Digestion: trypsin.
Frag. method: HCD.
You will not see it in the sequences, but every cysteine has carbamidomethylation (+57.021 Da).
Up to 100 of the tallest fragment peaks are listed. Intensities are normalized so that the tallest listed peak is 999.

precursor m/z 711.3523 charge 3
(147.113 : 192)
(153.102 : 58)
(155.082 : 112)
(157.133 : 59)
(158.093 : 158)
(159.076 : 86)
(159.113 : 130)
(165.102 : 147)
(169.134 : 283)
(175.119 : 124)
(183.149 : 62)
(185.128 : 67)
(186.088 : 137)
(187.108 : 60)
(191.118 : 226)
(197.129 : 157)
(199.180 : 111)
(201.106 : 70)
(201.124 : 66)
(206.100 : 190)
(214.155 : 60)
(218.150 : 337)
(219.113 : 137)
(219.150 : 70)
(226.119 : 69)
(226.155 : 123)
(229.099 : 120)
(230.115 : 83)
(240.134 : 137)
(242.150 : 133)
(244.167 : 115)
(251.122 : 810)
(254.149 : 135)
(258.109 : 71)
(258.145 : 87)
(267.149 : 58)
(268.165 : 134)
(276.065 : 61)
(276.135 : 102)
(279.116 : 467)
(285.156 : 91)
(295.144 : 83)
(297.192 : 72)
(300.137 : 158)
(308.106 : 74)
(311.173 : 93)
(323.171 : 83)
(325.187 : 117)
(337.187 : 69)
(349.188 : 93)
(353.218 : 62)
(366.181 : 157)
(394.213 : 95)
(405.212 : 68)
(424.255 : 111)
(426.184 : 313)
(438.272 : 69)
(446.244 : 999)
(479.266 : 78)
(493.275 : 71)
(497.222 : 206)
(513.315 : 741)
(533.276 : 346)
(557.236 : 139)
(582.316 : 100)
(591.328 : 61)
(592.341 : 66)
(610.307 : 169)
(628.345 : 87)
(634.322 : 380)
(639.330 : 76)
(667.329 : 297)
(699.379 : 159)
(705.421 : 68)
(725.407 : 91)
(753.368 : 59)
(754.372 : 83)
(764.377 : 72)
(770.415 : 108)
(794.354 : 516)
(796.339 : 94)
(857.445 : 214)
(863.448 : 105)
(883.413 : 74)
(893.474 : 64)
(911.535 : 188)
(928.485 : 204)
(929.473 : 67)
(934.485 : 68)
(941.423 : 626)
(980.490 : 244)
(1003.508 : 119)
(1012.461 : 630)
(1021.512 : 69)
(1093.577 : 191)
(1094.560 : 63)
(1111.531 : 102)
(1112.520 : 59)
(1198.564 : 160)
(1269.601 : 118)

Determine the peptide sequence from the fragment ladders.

Precursor at m/z 711.3523 and 3+, hence neutral mass 2131.035 Da.

y series, C-terminal end first, starting from the mass of water plus a proton (19.018):
y1 147.113: +128.095 = K
y2 218.150: +71.037 = A
y3 349.188: +131.038 = M
y4 446.244: +97.056 = P
y5 533.276: +87.032 = S
y6 634.322: +101.046 = T
y7 794.354: +160.032 = C(+57.02)
y8 941.423: +147.069 = F
y9 1012.461: +71.038 = A
y10 1111.531: +99.070 = V
y11 1198.564: +87.033 = S
y12 1269.601: +71.037 = A
Going from the last y ion to the whole peptide (MH+): 862.44 = a gap that this step does not resolve

The b-ion series, read from the N-terminus, with a start of 1.007 (one proton):
b2 279.116: +278.109 = a gap that may be D + Y, or F + M (this step gives no order)
b3 426.184: +147.068 = F
b4 497.222: +71.038 = A
b5 610.307: +113.085 = L/I
b6 667.329: +57.022 = G
b7 764.377: +97.048 = P
b8 863.448: +99.071 = V
b9 934.485: +71.037 = A
b10 1021.512: +87.027 = S

That gives [gap 278.109]FALGPVASVAFCTSPMAK; these steps do not settle the rest. L is written for L/I.

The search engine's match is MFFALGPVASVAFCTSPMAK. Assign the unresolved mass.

Gap 278.109 -> MF (278.109)
Peptide mass: 2131.030 Da (calculated).

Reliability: 0.99
Fragment matches: y1 147.113; internal GP 155.082; internal AL-CO 157.133; internal AS 159.076; internal SV-CO 159.113; internal PV-CO 169.134; internal AL 185.128; internal SV 187.108; internal FA-CO 191.118; internal PV 197.129; internal PM-CO 201.106; y2-NH3 201.124; y2 218.150; internal FA 219.113; internal PM 229.099; internal VAS-H2O 240.134; internal ALG 242.150; a2 251.122; internal GPV 254.149; internal VAS 258.145; internal FF-CO 267.149; internal LGP 268.165; b2 279.116; internal FF 295.144; internal PMA 300.137; internal FC 308.106; internal GPVA 325.187; y3 349.188; internal FFA 366.181; internal SVAF 405.212; b3 426.184; y4 446.244; internal FFAL 479.266; b4 497.222; y5 533.276; a5 582.316; b5 610.307; y6 634.322; a6 639.330; b6 667.329; y15-NH3(2+) 753.368; b7 764.377; y7 794.354; b8 863.448; b9 934.485; y8 941.423; b10-H2O 1003.508; y9 1012.461; b10 1021.512; y10 1111.531; y11 1198.564; y12 1269.601